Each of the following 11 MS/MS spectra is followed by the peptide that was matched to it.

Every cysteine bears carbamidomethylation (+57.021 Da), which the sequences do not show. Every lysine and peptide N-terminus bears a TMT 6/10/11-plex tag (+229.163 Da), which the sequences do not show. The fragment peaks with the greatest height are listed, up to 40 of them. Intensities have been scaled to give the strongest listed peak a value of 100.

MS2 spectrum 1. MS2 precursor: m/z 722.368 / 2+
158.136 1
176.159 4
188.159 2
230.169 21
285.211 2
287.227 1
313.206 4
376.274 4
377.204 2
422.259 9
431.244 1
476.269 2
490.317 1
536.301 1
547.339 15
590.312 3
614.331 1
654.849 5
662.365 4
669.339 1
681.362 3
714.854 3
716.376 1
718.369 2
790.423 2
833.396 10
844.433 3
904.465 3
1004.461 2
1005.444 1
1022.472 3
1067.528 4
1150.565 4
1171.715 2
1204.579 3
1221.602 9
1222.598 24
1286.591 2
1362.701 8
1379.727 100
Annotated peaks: 230.169 (intact tag), 547.339 (y3), 833.396 (b5-CH4SO), 1067.528 (y7), 376.274 (y1), 662.365 (y4), 904.465 (y6), 590.312 (b3-CH4SO), 377.204 (b1), 476.269 (b2-CH4SO), 718.369 (b4-CH4SO), 1004.461 (b7-CH4SO), 790.423 (y5), 490.317 (y2)
Assignment: M[+15.9949]YNQDGNK
Assignment confidence: 90%

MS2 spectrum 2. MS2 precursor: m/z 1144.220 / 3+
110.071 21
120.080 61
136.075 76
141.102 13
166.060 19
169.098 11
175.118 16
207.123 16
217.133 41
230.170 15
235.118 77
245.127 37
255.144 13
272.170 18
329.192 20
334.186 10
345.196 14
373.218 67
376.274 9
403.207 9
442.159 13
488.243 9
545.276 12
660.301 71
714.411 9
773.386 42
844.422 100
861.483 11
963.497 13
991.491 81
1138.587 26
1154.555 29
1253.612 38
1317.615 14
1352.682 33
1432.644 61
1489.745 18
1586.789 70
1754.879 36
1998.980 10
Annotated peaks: 844.422 (b6), 991.491 (b7), 235.118 (internal PH), 136.075 (imm Y), 660.301 (b4), 1586.789 (y13), 373.218 (y3), 120.080 (imm F), 1432.644 (b10), 773.386 (b5), 217.133 (internal PF-CO), 1253.612 (y10), 245.127 (internal PF), 1754.879 (y15), 1352.682 (y11), 1154.555 (b8), 1138.587 (y9), 110.071 (imm H), 272.170 (y2), 1489.745 (y12), 207.123 (internal PH-CO), 175.118 (y1), 230.170 (intact tag), 1317.615 (b9), 345.196 (b1), 255.144 (y2-NH3), 963.497 (a7), 442.159 (internal YYD), 141.102 (internal PA-CO), 545.276 (b3), 169.098 (internal PA), 861.483 (y7), 334.186 (internal PHV), 714.411 (y6), 488.243 (y4), 403.207 (internal PAPH)
Assignment: DAEDLAFYYDPFPAPHVDNYFLLDTPR
Assignment confidence: 99%

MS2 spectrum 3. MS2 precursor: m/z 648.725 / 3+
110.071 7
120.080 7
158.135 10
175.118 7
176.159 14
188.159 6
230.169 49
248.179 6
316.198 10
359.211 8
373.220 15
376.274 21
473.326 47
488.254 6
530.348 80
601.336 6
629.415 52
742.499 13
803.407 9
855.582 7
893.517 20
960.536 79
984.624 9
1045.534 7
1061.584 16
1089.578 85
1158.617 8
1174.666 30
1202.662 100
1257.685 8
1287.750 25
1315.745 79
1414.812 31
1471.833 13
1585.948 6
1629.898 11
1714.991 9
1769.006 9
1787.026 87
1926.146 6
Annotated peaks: 1202.662 (b6), 1089.578 (b5), 530.348 (y3), 960.536 (b4), 1315.745 (b7), 629.415 (y4), 230.169 (intact tag), 473.326 (y2), 1414.812 (b8), 1174.666 (a6), 1287.750 (a7), 376.274 (y1), 1061.584 (a5), 742.499 (y5), 1471.833 (b9), 984.624 (y7), 359.211 (b1), 855.582 (y6), 488.254 (b2), 1585.948 (y10)
Assignment: EEKDELIVGPK
Assignment confidence: 99%

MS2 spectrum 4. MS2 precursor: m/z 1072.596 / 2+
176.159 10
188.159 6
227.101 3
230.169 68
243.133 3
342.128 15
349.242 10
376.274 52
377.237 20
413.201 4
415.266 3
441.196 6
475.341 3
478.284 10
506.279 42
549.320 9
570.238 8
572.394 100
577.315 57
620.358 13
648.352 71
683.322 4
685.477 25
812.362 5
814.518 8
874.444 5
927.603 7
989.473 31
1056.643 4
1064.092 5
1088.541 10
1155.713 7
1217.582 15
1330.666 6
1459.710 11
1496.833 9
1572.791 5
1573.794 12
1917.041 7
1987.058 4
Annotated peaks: 572.394 (y3), 648.352 (b4), 230.169 (intact tag), 577.315 (b3), 376.274 (y1), 506.279 (b2), 989.473 (b7), 685.477 (y4), 377.237 (b1), 342.128 (internal PED), 1217.582 (b9), 620.358 (a4), 1459.710 (b11), 478.284 (a2), 1088.541 (b8), 349.242 (a1), 1496.833 (y11), 549.320 (a3), 570.238 (internal PEDVE), 814.518 (y5), 927.603 (y6), 1155.713 (y8), 1330.666 (b10), 441.196 (internal PEDV), 1572.791 (b12), 874.444 (b6), 683.322 (internal PEDVEL), 1056.643 (y7), 243.133 (internal EL), 475.341 (y2), 227.101 (internal PE)
Assignment: FEAAPEDVELELPVK
Assignment confidence: 99%

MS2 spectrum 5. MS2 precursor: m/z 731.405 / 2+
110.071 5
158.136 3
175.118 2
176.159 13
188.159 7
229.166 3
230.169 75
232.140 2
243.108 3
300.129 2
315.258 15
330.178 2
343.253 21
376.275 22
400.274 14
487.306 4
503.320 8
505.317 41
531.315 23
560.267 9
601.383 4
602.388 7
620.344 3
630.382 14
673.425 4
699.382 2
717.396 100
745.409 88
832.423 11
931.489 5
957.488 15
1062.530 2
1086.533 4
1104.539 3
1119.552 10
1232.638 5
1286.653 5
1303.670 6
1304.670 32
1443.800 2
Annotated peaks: 717.396 (y4), 745.409 (b5), 230.169 (intact tag), 505.317 (y2), 531.315 (b3), 376.275 (y1), 343.253 (b1), 957.488 (b7), 315.258 (a1), 400.274 (b2), 630.382 (b4), 832.423 (y5), 1119.552 (y8), 503.320 (a3), 602.388 (a4), 931.489 (y6), 1086.533 (b8), 487.306 (y2-H2O), 620.344 (y3), 1062.530 (y7), 699.382 (y4-H2O)
Assignment: LGMVDPDEK
Assignment confidence: 99%

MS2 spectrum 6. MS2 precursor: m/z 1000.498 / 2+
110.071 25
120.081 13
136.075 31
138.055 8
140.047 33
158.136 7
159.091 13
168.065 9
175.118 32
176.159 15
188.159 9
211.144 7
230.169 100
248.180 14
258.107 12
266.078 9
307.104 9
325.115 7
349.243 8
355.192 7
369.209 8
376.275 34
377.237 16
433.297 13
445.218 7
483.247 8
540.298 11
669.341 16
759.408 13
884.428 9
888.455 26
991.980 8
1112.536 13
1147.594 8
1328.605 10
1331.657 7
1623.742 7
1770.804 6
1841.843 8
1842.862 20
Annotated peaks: 230.169 (intact tag), 175.118 (y1), 136.075 (imm Y), 888.455 (y7), 377.237 (b1), 669.341 (b3), 1112.536 (b7), 759.408 (y6), 159.091 (imm W), 120.081 (imm F), 540.298 (b2), 1328.605 (b9), 884.428 (b5), 349.243 (a1), 991.980 (prec-NH3^2), 1623.742 (y13), 1331.657 (y11), 445.218 (y3-NH3)
Assignment: FYESQLDESPIWTR
Assignment confidence: 99%

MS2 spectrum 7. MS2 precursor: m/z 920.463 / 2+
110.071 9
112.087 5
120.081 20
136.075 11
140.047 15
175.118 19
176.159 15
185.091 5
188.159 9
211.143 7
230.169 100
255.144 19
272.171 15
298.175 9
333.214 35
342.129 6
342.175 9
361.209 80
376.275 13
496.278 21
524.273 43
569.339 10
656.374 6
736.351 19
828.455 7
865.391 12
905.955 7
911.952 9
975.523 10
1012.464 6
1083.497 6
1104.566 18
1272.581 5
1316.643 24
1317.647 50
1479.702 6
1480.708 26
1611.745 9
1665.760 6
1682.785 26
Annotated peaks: 230.169 (intact tag), 361.209 (b1), 524.273 (b2), 333.214 (a1), 1316.643 (y12), 496.278 (a2), 120.081 (imm F), 736.351 (b4), 255.144 (y2-NH3), 175.118 (y1), 1104.566 (y10), 272.171 (y2), 865.391 (b5), 136.075 (imm Y), 569.339 (y5), 975.523 (y9), 342.175 (y3-NH3), 911.952 (prec-NH3^2), 298.175 (internal SPL), 828.455 (y8), 211.143 (internal PL), 1479.702 (y13), 1083.497 (b7), 342.129 (internal PDE), 1012.464 (b6), 656.374 (y6), 185.091 (internal SP), 112.087 (imm R-NH3)
Assignment: MYPDEFATSPLSPR
Assignment confidence: 99%

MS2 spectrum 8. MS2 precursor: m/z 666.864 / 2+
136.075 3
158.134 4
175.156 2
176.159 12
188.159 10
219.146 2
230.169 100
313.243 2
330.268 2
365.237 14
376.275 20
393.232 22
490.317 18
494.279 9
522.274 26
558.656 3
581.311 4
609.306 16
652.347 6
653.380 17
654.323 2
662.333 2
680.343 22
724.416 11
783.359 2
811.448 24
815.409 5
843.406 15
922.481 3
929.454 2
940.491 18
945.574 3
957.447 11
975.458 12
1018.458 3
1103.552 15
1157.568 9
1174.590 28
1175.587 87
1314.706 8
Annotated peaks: 230.169 (intact tag), 522.274 (b2), 811.448 (y5), 680.343 (b4), 393.232 (b1), 376.275 (y1), 940.491 (y6), 490.317 (y2), 653.380 (y3), 609.306 (b3), 843.406 (b5), 365.237 (a1), 957.447 (b6), 724.416 (y4), 494.279 (a2), 652.347 (a4), 815.409 (a5), 581.311 (a3), 922.481 (y6-H2O), 136.075 (imm Y), 929.454 (a6), 662.333 (b4-H2O)
Assignment: YESAYNK
Assignment confidence: 99%

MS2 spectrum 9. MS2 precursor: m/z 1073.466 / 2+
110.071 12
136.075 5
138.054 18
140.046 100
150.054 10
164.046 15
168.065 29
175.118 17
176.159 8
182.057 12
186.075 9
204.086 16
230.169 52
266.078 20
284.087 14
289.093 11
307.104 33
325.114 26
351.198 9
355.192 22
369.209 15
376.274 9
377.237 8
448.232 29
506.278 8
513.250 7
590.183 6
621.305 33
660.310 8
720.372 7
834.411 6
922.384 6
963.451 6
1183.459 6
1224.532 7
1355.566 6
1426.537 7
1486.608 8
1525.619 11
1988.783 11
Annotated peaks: 230.169 (intact tag), 621.305 (b3), 448.232 (y3), 175.118 (y1), 1525.619 (y12), 506.278 (b2), 377.237 (b1), 660.310 (y5), 1486.608 (b10), 720.372 (b4), 1224.532 (b8), 1426.537 (y11), 963.451 (b6), 922.384 (y7), 834.411 (b5), 1183.459 (y9), 1355.566 (b9)
Assignment: FEDVNECTMMPDLCR
Assignment confidence: 99%

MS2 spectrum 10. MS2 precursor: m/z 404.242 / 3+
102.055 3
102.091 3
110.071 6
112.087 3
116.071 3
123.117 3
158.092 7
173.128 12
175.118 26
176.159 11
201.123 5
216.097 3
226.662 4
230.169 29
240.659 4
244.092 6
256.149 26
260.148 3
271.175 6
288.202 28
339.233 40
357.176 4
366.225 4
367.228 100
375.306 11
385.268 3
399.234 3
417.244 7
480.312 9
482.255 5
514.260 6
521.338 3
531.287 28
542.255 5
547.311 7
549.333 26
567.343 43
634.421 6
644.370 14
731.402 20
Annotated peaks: 367.228 (b1), 567.343 (b3), 339.233 (a1), 230.169 (intact tag), 288.202 (y2), 531.287 (y4), 175.118 (y1), 549.333 (b3-H2O), 731.402 (y6), 644.370 (y5), 173.128 (internal IS-CO), 480.312 (b2), 158.092 (y1-NH3), 417.244 (y3), 110.071 (imm H), 271.175 (y2-NH3), 514.260 (y4-NH3), 244.092 (internal NE), 201.123 (internal IS), 240.659 (b2^2), 357.176 (internal LNE), 112.087 (imm R-NH3), 399.234 (y3-H2O), 102.055 (imm E), 216.097 (internal NE-CO)
Assignment: HISLNELR
Assignment confidence: 99%

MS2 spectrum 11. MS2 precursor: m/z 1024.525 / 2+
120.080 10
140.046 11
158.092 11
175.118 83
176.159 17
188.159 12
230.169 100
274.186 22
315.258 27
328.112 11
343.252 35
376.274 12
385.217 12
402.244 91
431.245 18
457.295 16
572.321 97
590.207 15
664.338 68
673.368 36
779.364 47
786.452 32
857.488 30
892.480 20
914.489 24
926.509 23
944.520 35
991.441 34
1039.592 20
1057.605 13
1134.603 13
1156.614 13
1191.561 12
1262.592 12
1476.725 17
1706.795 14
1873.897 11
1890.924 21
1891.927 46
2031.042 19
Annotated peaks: 230.169 (intact tag), 572.321 (b3), 402.244 (y3), 175.118 (y1), 664.338 (y5), 779.364 (y6), 673.368 (b4), 944.520 (b7), 343.252 (b1), 991.441 (y8), 786.452 (b5), 857.488 (b6), 315.258 (a1), 926.509 (b7-H2O), 1039.592 (b8-H2O), 1476.725 (y13), 457.295 (b2), 590.207 (internal PDDFD), 1057.605 (b8), 1191.561 (y10), 385.217 (y3-NH3), 1262.592 (y11), 328.112 (internal PDD), 158.092 (y1-NH3), 120.080 (imm F)
Assignment: LNDTLASIPDDFDNLR
Assignment confidence: 99%

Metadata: Derived from Nematostella vectensis. Cleavage enzyme: trypsin. MS used: Q Exactive.